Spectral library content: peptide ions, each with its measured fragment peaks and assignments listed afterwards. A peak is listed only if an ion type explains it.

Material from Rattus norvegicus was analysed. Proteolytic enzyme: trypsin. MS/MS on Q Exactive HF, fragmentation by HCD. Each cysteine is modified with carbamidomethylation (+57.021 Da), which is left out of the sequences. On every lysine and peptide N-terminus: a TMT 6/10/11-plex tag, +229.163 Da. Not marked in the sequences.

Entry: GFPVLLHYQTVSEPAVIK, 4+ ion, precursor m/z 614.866
m=101.07 i=3 Q immonium
m=102.06 i=8 E immonium
m=110.07 i=18 H immonium
m=120.08 i=21 F immonium
m=136.08 i=8 Y immonium
m=141.10 i=15 int. PA-CO
m=169.10 i=26 int. PA
m=199.07 i=4 int. SE-H2O
m=217.08 i=4 int. SE
m=230.17 i=24 cleaved tag
m=245.18 i=5 y2^2+
m=268.16 i=9 int. PAV
m=376.28 i=88 y1
m=378.77 i=8 y5^2+
m=434.26 i=9 b2
m=489.36 i=100 y2
m=497.31 i=16 b7^2+
m=578.84 i=12 b8^2+
m=588.43 i=42 y3
m=630.38 i=8 b4
m=642.87 i=21 b9^2+
m=659.47 i=17 y4
m=684.39 i=29 b10-H2O^2+
m=693.39 i=18 b10^2+
m=733.93 i=16 b11-H2O^2+
m=742.93 i=11 b11^2+
m=756.52 i=9 y5
m=777.44 i=25 b12-H2O^2+
m=786.45 i=9 b12^2+
m=841.96 i=25 b13-H2O^2+
m=850.97 i=16 b13^2+
m=856.55 i=23 b6
m=935.01 i=4 b15^2+
m=935.52 i=8 b15^2+ iso1
m=993.62 i=9 b7
Conf.: high